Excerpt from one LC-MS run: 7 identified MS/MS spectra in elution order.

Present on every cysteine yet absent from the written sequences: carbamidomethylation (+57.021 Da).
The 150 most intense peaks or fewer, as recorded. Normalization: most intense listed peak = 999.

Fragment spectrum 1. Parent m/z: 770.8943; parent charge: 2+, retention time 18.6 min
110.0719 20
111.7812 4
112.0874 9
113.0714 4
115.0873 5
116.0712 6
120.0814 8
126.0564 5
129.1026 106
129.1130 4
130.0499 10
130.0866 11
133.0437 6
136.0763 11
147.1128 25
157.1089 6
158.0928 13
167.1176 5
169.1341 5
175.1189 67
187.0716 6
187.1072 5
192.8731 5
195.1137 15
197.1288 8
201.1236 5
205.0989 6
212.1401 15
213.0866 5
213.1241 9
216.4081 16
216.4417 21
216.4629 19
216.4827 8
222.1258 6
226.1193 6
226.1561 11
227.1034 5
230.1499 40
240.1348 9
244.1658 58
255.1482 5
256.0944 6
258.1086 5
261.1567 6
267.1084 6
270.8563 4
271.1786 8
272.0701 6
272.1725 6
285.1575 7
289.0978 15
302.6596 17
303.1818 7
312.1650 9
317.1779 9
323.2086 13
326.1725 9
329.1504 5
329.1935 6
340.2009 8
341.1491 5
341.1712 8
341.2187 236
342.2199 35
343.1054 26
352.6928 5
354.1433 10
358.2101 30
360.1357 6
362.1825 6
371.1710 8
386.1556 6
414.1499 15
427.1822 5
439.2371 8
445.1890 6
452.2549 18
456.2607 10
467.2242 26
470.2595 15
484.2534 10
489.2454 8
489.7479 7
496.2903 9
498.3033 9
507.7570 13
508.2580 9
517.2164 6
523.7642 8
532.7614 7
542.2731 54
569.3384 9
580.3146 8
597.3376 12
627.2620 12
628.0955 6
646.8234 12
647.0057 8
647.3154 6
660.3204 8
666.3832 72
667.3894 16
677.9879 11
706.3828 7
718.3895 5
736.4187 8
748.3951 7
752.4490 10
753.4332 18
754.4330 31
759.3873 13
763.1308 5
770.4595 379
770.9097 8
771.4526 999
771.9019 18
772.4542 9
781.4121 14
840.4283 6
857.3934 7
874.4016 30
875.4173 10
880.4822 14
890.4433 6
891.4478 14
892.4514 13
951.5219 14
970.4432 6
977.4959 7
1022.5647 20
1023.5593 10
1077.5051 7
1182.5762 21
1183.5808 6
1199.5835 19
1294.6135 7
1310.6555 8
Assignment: TKQCAAVDPVEPPK at M+1, probability 99%
Order not shown by the fragments: T1-K2
Annotated peaks:
ion	m/z
y3	341.2187
y1-H2O	129.1026
y6	666.3832
y2	244.1658
b2	230.1499
y3 isotope	342.2199
b8	874.4016
b3	358.2101
y1	147.1128
y11	1182.5762
y10	1022.5647
b11	1199.5835
y4-H2O	452.2549
y6 isotope	667.3894
QC internal	289.0978
y4	470.2595
b2-H2O	212.1401
PP internal	195.1137
y7	781.4121
y9	951.5219
y8	880.4822
y3-H2O	323.2086
b7	759.3873
y12-H2O^2	646.8234
y2-H2O	226.1561
y1-NH3	130.0866
y10 isotope	1023.5593
b2-NH3	213.1241
PVE internal	326.1725
y5	569.3384
PV internal	197.1288
b6	660.3204
y12	1310.6555
b3-H2O	340.2009
b8-NH3	857.3934
imm(C(cam))	133.0437
y11 isotope	1183.5808
y12-NH3^2	647.3154
QCA internal	360.1357
PV-CO internal	169.1341
EP internal	227.1034
PP-CO internal	167.1176
DP internal	213.0866

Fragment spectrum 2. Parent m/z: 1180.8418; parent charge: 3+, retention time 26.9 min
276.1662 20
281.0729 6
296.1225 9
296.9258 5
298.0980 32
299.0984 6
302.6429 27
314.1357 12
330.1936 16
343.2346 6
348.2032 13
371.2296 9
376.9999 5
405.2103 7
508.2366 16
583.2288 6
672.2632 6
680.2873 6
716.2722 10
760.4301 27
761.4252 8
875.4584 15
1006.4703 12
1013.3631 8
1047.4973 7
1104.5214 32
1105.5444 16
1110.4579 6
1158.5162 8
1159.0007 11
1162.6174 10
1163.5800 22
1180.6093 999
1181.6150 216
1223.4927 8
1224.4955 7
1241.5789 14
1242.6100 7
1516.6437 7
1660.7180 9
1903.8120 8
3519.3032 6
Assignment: LPHCPESEGTDPDTVGADGGSSMHGGDDGTNSLLR at M+2, probability 90%
Order not shown by the fragments: L1-H3, P5-D11, P12-V15, G16-D18, G19-M23, G26-D27, G29-R35
Annotated peaks:
ion	m/z
y11	1104.5214
y7	760.4301
b3-H2O	330.1936
b4	508.2366
y8	875.4584
y12	1241.5789
b3	348.2032
PES internal	314.1357
y17	1660.7180
PES-H2O internal	296.1225
y20	1903.8120
b11	1223.4927
y24^2	1158.5162
b11 isotope	1224.4955
y10	1047.4973

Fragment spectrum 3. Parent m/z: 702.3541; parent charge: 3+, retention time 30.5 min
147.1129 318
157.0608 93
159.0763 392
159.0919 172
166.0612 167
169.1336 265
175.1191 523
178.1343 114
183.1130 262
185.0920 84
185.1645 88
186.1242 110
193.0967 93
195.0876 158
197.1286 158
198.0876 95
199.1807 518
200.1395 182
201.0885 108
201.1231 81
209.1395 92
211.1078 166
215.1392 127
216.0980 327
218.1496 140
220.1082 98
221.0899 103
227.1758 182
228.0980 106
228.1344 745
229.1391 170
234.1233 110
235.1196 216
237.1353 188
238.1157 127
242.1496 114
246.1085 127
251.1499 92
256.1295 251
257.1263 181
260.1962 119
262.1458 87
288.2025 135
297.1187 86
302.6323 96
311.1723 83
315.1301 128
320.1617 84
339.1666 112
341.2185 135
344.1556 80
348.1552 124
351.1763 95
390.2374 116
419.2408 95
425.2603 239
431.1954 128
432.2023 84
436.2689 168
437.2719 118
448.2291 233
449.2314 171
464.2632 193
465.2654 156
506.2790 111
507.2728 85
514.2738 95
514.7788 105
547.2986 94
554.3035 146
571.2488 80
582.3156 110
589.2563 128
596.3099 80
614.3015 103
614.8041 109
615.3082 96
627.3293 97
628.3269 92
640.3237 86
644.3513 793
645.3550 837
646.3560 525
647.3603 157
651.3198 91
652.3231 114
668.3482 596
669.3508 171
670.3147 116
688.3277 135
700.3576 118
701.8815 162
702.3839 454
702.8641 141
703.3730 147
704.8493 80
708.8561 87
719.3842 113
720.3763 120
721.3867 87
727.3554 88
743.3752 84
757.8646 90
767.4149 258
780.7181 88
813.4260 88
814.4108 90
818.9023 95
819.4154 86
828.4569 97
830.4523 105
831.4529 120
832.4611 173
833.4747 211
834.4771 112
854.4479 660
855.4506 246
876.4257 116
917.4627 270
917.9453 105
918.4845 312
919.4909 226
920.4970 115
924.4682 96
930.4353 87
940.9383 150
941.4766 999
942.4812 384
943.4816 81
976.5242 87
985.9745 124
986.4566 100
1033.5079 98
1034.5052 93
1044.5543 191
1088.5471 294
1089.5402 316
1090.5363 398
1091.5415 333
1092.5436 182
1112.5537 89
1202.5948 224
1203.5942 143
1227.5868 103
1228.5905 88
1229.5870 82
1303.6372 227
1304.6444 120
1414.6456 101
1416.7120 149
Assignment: TGSSQQVLTNFSSVNEHLR at M+1, probability 99%
Order not shown by the fragments: T1-G2, S4-Q6
Annotated peaks:
ion	m/z
y8	941.4766
y7	854.4479
y5	668.3482
y1	175.1191
b2	159.0763
y8 isotope	942.4812
y9	1088.5471
y6	767.4149
y7 isotope	855.4506
y3	425.2603
y11	1303.6372
y10	1202.5948
y5 isotope	669.3508
y12	1416.7120
y4	554.3035
y10 isotope	1203.5942
y2	288.2025
QVL internal	341.2185
b7	688.3277
b4-H2O	315.1301
b6	589.2563
b3	246.1085
y11 isotope	1304.6444
y12-NH3^2	700.3576
b7-H2O	670.3147
y11^2	652.3231
b3-H2O	228.0980
y5-NH3	651.3198
y14-H2O^2	813.4260
y8 2nd isotope	943.4816
SQQ internal	344.1556
b6-H2O	571.2488

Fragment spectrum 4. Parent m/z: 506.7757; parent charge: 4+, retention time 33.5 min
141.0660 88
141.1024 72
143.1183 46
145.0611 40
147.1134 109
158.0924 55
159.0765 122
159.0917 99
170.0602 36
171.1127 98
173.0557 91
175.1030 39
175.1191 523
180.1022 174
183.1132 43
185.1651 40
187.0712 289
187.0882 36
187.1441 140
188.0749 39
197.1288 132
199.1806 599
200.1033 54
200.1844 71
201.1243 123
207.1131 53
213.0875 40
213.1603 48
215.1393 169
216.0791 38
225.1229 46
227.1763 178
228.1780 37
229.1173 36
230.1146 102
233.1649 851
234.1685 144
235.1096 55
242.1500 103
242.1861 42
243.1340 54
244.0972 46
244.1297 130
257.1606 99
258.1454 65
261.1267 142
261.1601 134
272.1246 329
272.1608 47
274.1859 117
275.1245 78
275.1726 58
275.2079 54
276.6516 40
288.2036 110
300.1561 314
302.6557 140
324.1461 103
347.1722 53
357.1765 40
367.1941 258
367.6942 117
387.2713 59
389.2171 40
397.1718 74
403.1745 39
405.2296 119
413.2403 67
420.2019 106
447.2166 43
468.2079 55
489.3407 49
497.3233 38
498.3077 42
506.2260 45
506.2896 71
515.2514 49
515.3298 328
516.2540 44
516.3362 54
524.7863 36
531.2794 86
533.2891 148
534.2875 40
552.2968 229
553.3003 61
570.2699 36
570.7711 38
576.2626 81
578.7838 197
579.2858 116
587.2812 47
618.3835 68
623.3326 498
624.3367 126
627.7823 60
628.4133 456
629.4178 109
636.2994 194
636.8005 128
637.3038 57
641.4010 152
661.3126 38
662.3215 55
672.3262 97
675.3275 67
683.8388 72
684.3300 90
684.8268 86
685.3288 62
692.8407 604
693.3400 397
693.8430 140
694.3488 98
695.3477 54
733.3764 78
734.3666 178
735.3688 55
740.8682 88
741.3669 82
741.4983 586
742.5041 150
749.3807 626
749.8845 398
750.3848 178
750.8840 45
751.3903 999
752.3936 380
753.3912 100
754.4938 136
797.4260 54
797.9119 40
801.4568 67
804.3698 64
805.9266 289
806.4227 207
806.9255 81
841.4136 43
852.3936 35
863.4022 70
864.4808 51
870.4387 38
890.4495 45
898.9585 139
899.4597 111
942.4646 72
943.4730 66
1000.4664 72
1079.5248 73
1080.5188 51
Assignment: LLGELLLDRHNSEIMNR at M+1, probability 99%
Order not shown by the fragments: N11-S12, M15-N16
Annotated peaks:
ion	m/z
y12^2	749.3807
y11^2	692.8407
a2	199.1806
y1	175.1191
y12^2 isotope	749.8845
y11^2 isotope	693.3400
LGE internal	300.1561
y13^2	805.9266
y13^2 isotope	806.4227
y9^2	578.7838
y10^2	636.2994
b2	227.1763
y12^2 2nd isotope	750.3848
y4	533.2891
y11^2 2nd isotope	693.8430
y15^2	898.9585
y10^2 isotope	636.8005
y9^2 isotope	579.2858
y15^2 isotope	899.4597
y3	420.2019
y11^2 3rd isotope	694.3488
y11-NH3^2	684.3300
y12-NH3^2	740.8682
y11-NH3^2 isotope	684.8268
y12-NH3^2 isotope	741.3669
y13^2 2nd isotope	806.9255
y11-H2O^2	683.8388
y8	1000.4664
a2 isotope	200.1844
y7	863.4022
b4	413.2403
y11-NH3^2 2nd isotope	685.3288
y10-NH3^2	627.7823
y10^2 2nd isotope	637.3038
y1-NH3	158.0924
y5	662.3215
y12^2 3rd isotope	750.8840
y15-NH3^2	890.4495
LLDR internal	498.3077
y4 isotope	534.2875
y3-NH3	403.1745
y14^2	870.4387
y9-NH3^2 isotope	570.7711
b2 isotope	228.1780
y9-NH3^2	570.2699

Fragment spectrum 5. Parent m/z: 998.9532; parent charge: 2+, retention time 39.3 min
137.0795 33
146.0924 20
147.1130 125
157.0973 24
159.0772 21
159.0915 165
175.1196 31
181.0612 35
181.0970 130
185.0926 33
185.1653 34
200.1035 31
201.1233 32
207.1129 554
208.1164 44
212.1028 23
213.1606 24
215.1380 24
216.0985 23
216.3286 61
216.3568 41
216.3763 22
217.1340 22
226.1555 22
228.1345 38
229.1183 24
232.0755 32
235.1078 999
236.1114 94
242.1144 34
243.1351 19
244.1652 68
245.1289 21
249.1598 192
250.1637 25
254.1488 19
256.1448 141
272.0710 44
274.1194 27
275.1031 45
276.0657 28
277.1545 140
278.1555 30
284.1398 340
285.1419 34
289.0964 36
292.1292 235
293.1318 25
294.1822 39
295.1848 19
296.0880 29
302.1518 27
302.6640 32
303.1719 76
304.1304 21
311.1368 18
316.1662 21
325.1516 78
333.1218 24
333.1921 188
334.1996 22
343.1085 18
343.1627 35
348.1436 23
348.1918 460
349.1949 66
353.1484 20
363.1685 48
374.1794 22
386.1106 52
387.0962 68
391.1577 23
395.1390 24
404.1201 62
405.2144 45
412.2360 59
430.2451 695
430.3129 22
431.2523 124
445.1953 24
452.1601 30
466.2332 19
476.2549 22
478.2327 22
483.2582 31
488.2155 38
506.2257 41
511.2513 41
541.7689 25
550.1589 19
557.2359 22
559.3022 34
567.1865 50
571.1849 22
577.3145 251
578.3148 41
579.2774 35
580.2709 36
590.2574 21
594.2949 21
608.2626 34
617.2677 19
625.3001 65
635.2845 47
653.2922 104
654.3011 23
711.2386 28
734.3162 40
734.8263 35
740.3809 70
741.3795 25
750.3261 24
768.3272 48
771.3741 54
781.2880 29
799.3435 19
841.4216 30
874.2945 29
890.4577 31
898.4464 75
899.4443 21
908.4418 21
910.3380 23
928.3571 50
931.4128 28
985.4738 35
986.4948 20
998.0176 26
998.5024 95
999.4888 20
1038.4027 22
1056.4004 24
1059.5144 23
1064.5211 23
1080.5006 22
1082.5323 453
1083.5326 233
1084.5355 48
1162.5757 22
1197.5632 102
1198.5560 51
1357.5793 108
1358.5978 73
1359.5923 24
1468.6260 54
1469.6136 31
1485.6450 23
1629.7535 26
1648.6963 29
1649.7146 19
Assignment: AYLYQCDPSGTYFPWK at M+1, probability 99%
Order not shown by the fragments: A1-Y2
Annotated peaks:
ion	m/z
b2	235.1078
y3	430.2451
a2	207.1129
b3	348.1918
y9	1082.5323
PW internal	284.1398
y4	577.3145
YQ internal	292.1292
y9 isotope	1083.5326
YL-CO internal	249.1598
y2	333.1921
imm(W)	159.0915
PW-CO internal	256.1448
YL internal	277.1545
y1	147.1130
y3 isotope	431.2523
y11	1357.5793
PSGTYF internal	653.2922
y10	1197.5632
b2 isotope	236.1114
y7	898.4464
y5	740.3809
b3 isotope	349.1949
QCD internal	404.1201
y3-H2O	412.2360
y12-NH3	1468.6260
y10 isotope	1198.5560
YQCD internal	567.1865
y9 2nd isotope	1084.5355
LYQ internal	405.2144
a2 isotope	208.1164
b4	511.2513
PSGTY internal	506.2257
y4 isotope	578.3148
y12-H2O^2	734.3162
QC internal	289.0964
PSGT internal	343.1627
y8	985.4738
PSG internal	242.1144
y4-H2O	559.3022
PW internal isotope	285.1419
PS internal	185.0926
a4	483.2582
y6	841.4216
YL internal isotope	278.1555
YQC internal	452.1601
y13	1648.6963
CD internal	276.0657
YL-CO internal isotope	250.1637
YQ internal isotope	293.1318
y5 isotope	741.3795
y9^2	541.7689
PS-CO internal	157.0973
PSGTYF internal isotope	654.3011
y9-H2O	1064.5211
y12	1485.6450
FP-CO internal	217.1340
y7 isotope	899.4443
y2-NH3	316.1662
GT internal	159.0772
FP internal	245.1289
b6	799.3435
YF internal	311.1368

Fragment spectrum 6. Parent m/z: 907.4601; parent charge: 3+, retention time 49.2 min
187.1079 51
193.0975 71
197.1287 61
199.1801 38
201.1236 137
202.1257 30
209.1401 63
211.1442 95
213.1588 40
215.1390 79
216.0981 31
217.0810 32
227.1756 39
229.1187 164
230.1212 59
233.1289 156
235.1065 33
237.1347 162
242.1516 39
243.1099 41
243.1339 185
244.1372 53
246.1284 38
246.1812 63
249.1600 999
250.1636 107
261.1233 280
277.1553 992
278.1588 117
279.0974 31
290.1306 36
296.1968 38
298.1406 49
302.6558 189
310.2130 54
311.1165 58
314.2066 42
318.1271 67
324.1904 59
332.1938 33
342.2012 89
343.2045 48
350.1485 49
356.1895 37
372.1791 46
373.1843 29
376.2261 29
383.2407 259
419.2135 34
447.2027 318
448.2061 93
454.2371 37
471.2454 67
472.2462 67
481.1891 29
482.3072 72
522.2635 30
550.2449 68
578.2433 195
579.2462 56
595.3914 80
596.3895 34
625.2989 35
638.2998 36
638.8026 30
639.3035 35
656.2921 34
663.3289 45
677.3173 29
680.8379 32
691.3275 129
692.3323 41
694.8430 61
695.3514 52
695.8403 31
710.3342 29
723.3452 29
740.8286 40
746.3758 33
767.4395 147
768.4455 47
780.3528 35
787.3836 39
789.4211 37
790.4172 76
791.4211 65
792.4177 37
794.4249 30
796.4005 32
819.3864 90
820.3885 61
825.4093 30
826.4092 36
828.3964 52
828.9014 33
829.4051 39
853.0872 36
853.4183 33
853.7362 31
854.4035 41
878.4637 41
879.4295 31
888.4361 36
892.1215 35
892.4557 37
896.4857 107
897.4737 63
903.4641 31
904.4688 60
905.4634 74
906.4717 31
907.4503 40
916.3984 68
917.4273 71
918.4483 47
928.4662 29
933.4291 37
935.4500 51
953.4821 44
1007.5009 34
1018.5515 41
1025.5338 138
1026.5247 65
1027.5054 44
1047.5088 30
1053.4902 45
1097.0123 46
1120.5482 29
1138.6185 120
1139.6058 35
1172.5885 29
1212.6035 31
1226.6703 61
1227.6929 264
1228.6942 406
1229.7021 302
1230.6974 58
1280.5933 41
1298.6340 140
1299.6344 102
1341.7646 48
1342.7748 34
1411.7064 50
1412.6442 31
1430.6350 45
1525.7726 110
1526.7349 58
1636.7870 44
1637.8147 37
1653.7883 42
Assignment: IYVPYWMLQNLCLEEGDLVHVK at M+1, probability 98%
Order not shown by the fragments: I1-Y2, P4-Q9, G16-D17, V21-K22
Annotated peaks:
ion	m/z
a2	249.1600
b2	277.1553
PYW internal	447.2027
y3	383.2407
PYWM internal	578.2433
y7	767.4395
y11	1298.6340
y9	1025.5338
PYWML internal	691.3275
y10	1138.6185
b2 isotope	278.1588
y13	1525.7726
a2 isotope	250.1636
y8	896.4857
y11 isotope	1299.6344
PYW internal isotope	448.2061
PYWMLQ internal	819.3864
y5	595.3914
y4	482.3072
y2	246.1812
PYWMLQ internal isotope	820.3885
PYWM internal isotope	579.2462
b7-H2O	935.4500
y12	1411.7064
y7 isotope	768.4455
LEE internal	372.1791
y14-NH3	1636.7870
PYWML internal isotope	692.3323
y8-H2O	878.4637
y5 isotope	596.3895
y9-H2O	1007.5009
y19^2	1172.5885
b3	376.2261
YWM internal	481.1891

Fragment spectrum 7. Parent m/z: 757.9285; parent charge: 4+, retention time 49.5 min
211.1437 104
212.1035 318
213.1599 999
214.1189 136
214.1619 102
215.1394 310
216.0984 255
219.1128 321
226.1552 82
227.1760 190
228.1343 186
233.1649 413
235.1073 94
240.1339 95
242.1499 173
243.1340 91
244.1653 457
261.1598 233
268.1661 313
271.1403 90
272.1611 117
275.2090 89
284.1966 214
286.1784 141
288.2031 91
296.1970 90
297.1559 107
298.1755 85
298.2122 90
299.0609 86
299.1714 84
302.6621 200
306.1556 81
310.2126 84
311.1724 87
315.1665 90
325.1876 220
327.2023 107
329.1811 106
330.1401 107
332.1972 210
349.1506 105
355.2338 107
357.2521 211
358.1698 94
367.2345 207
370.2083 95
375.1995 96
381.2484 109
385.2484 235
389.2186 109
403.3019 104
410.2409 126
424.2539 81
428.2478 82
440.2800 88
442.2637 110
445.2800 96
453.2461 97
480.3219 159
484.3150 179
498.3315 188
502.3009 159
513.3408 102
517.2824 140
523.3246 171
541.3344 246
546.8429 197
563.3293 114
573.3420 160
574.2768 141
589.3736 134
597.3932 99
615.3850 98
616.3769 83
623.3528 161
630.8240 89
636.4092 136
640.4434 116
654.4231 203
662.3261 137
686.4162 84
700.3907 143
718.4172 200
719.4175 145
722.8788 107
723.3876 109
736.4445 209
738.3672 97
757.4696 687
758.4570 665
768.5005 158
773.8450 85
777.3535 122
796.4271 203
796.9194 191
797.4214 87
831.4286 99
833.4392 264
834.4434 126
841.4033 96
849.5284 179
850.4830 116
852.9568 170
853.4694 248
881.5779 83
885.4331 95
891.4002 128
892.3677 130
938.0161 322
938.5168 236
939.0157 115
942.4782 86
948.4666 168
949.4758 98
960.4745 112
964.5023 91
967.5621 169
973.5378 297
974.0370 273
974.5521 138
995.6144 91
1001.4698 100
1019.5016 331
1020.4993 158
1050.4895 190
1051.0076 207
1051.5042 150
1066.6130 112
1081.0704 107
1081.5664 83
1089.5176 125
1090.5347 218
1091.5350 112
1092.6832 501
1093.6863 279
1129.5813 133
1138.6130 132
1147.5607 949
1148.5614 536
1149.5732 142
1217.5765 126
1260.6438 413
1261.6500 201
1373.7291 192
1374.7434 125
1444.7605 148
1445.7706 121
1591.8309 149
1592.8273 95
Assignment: IVITAVGVNSQAGIIFALLGAADDEGEKKK at M+1, probability 95%
Order not shown by the fragments: I1-V2, I3-A5, V8-N9, S10-Q11, G13-I14, G26-E27
Annotated peaks:
ion	m/z
b2	213.1599
y11	1147.5607
y11 isotope	1148.5614
y12	1260.6438
y9	1019.5016
y18^2	938.0161
y19^2	973.5378
y19^2 isotope	974.0370
y7	833.4392
y18^2 isotope	938.5168
y10	1090.5347
GII internal	284.1966
IFA internal	332.1972
b7	654.4231
y15^2	796.4271
y12 isotope	1261.6500
y6	718.4172
y13	1373.7291
b5	498.3315
AVG internal	228.1343
b9-H2O	849.5284
AGI internal	242.1499
y16^2	852.9568
y8	948.4666
b5-H2O	480.3219
y9 isotope	1020.4993
y15	1591.8309
y14	1444.7605
y6 isotope	719.4175
y6-H2O	700.3907
y11 2nd isotope	1149.5732
y11^2	574.2768
y5-H2O^2	286.1784
b7-H2O	636.4092
y5	589.3736
y22-NH3^2	1129.5813
y7 isotope	834.4434
y13 isotope	1374.7434
y14 isotope	1445.7706
TAV internal	272.1611
y18^2 2nd isotope	939.0157
y10 isotope	1091.5350
GEK-H2O internal	297.1559
y21^2	1081.0704
y14^2	722.8788
NSQ internal	330.1401
AVGV internal	327.2023
AGII internal	355.2338
TAVG internal	329.1811
y3	403.3019
b2 isotope	214.1619
y9-H2O	1001.4698
b6	597.3932
y8 isotope	949.4758
IIFA internal	445.2800
y15 isotope	1592.8273
VGVN internal	370.2083
GVNS internal	358.1698
GEK internal	315.1665
GVN internal	271.1403
ALL internal	298.2122
y12^2	630.8240
y2	275.2090
y21^2 isotope	1081.5664

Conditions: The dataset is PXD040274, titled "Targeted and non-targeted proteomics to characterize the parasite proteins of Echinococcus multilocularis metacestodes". This sample is of Echinococcus multilocularis origin. Sample conditions: material: metacestode vesicle tissue; method: nanoLC C18, Q Exactive, data-dependent label-free. The digestion used trypsin. Fragmentation technique: HCD.